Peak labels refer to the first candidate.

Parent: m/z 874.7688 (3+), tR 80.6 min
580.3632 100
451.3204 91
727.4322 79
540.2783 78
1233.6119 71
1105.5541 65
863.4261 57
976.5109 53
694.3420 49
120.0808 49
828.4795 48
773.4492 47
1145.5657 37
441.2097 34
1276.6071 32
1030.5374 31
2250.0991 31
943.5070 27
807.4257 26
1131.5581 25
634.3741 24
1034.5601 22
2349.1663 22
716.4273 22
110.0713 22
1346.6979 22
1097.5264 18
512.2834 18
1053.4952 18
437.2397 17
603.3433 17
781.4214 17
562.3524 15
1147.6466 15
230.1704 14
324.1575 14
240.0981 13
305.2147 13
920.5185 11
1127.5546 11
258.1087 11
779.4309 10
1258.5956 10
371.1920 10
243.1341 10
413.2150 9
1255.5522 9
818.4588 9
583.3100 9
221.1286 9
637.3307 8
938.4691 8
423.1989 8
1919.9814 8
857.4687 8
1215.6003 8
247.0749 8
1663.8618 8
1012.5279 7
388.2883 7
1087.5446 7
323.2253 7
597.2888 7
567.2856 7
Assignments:
451.32 y1 +K(tmtpro)
580.36 y2 +E
727.43 y3 +F
828.48 y4 +T
943.51 y5 +D
1030.54 y6 +S
1145.57 y7 +D
1276.61 y8 +M
441.21 b4
540.28 b5 +V
637.33 b6 +P
863.43 b8 +PE
976.51 b9 +L
1105.55 b10 +E
1233.61 b11 +Q
1346.70 b12 +I
562.35 y2-H2O
1012.53 y6-H2O
1127.55 y7-H2O
1258.60 y8-H2O
423.20 b4-H2O
1087.54 b10-H2O
1215.60 b11-H2O
413.22 a4
512.28 a5
240.10 EQ-H2O internal
243.13 EL internal
247.07 MD internal
258.11 EQ internal
324.16 PPE internal
371.19 LEQ internal
437.24 PPEL internal
597.29 PELEQ internal
694.34 PPELEQ internal
110.07 immonium H
120.08 immonium F
305.21 intact tag
What it could be:
1) TTTHVPPELEQIMDSDTFEK(tmtpro) 0.99
Modifications: a TMTpro tag on K20 | Molecular formula: C108[13C]7H181N25[15N]2O40S | Theoretical neutral mass: 2621.2855 Da | Precursor error: -0.4 ppm | Intensity explained: 73% | Bonds covered: 15 of 19 | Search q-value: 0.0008 | Protein match: CAAX prenyl protease (Zmpste24, A6IS04) | Observed mass: 2621.285 Da | Order not shown by the fragments: T1-H4, P7-E8

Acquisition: Sample: Rattus norvegicus. Experimental condition: material: hippocampus; time: young adult (8 weeks old at start); tmt mix: ethanol gavage and water gavage rats; fraction: 11. enzyme=trypsin. Instrument: Q Exactive HF.